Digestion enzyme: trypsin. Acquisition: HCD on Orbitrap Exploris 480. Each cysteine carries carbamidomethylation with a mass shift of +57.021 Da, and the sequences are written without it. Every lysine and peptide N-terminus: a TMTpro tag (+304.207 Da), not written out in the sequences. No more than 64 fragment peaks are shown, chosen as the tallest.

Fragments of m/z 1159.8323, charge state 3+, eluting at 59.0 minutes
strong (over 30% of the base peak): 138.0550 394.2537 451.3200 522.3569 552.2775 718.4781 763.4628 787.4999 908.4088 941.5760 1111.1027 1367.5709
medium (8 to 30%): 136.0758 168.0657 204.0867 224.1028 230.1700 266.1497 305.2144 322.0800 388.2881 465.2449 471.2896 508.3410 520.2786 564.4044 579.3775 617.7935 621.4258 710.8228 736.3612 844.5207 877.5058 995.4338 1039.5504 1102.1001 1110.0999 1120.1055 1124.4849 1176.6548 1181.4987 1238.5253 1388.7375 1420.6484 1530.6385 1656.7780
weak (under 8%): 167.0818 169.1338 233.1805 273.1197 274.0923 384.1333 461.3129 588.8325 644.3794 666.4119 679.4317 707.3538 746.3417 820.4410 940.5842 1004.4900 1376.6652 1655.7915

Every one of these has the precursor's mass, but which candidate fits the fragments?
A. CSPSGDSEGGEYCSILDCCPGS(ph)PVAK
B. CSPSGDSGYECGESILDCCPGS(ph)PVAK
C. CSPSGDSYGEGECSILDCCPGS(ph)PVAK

A (CSPSGDSEGGEYCSILDCCPGS(ph)PVAK). b and y ions with a match: 16 for A, 11 for B and 12 for C.

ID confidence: very high
Annotation:
451.3200	y(1)+
522.3569	y(2)+
621.4258	y(3)+
718.4781	y(4)+
1039.5504	y(7)+
520.2786	y(7)++
465.2449	b(1)+
552.2775	b(2)+
736.3612	b(4)+
908.4088	b(6)+
995.4338	b(7)+
1124.4849	b(8)+
1181.4987	b(9)+
1238.5253	b(10)+
1367.5709	b(11)+
1530.6385	b(12)+
787.4999	y(5)-H3PO4+
394.2537	y(5)-H3PO4++
844.5207	y(6)-H3PO4+
941.5760	y(7)-H3PO4+
471.2896	y(7)-H3PO4++
1376.6652	y(10)-H3PO4+
322.0800	internal-PGS(ph)
136.0758	imm Y
305.2144	cleaved tag